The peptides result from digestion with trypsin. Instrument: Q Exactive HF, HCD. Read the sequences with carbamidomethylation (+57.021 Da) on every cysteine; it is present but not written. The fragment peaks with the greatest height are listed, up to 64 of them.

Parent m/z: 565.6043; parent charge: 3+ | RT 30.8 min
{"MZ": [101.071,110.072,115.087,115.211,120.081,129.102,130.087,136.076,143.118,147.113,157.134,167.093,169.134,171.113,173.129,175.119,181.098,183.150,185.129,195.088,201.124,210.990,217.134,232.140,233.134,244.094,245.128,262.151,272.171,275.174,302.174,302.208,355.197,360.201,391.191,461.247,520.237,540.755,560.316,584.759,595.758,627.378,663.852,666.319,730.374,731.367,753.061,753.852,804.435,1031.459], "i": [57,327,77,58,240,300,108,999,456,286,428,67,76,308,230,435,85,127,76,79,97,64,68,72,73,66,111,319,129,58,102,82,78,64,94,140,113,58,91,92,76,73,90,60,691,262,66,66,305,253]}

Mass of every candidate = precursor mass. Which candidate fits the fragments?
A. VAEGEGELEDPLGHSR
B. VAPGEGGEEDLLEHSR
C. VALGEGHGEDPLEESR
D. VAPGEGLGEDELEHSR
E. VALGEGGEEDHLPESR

Choose C, VALGEGHGEDPLEESR. A count of matched b and y ions gives 3 for A, 3 for B, 8 for C, 3 for D and 5 for E.

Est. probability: 99%
Peak identities: 175.119: y1 +R | 262.151: y2 +S | 391.191: y3 +E | 520.237: y4 +E | 730.374: y6 +PL | 1031.459: y9 +GED | 584.759: y10(2+) +H | 171.113: b2 +VA | 245.128: y2-NH3 | 753.852: y14-H2O(2+) | 143.118: a2 | 244.094: int GEG | 110.072: Imm-H